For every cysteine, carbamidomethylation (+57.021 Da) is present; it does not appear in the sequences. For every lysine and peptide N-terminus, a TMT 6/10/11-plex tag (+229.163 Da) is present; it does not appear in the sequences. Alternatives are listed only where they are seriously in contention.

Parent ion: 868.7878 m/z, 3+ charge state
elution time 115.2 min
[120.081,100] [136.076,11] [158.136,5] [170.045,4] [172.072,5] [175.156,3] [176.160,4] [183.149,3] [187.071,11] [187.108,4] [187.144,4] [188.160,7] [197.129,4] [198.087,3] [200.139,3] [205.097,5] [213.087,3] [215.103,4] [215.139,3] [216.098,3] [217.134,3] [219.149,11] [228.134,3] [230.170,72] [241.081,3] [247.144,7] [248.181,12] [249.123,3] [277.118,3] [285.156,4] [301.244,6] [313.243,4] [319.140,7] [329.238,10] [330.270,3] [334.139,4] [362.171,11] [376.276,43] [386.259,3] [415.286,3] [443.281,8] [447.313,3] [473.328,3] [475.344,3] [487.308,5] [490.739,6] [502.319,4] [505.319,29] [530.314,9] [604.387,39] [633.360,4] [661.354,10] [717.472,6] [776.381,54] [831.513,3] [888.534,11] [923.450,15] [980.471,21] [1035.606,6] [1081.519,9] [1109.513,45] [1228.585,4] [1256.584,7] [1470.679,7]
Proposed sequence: VNSMDFGEFVDVFGNIVEK
Reliability: confident, 99%
PTMs: only the fixed ones | Mass error: +2.6 ppm | Cleavages seen: 17 of 18 | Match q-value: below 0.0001 | Protein: 2-oxo-4-hydroxy-4-carboxy-5-ureidoimidazoline decarboxylase (Urad, Q283N4) | Position in protein: 6-24 | Organism: Mus musculus | Residues the ladder does not order: V10-D11
Peak identities:
- 120.081: immonium F
- 172.072: int GN
- 187.071: int GE
- 187.108: int VD-CO
- 200.139: int NI-CO
- 205.097: int FG
- 215.103: int VD
- 219.149: int FV-CO
- 228.134: int NI
- 230.170: tag ion
- 247.144: int FV
- 249.123: int EF-CO
- 277.118: int EF
- 285.156: int GNI
- 301.244: a1
- 319.140: int FGN
- 329.238: b1
- 334.139: int FGE
- 362.171: int FVD
- 376.276: y1
- 415.286: a2
- 443.281: b2
- 487.308: y2-H2O
- 502.319: a3
- 505.319: y2
- 530.314: b3
- 604.387: y3
- 633.360: a4
- 661.354: b4
- 717.472: y4
- 776.381: b5
- 831.513: y5
- 888.534: y6
- 923.450: b6
- 980.471: b7
- 1035.606: y7
- 1081.519: a8
- 1109.513: b8
- 1228.585: a9
- 1256.584: b9
- 1470.679: b11

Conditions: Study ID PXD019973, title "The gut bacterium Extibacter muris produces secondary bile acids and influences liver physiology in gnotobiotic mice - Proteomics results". The sample derives from Mus musculus. Digestion protease: trypsin. Spectra were acquired on Q Exactive HF.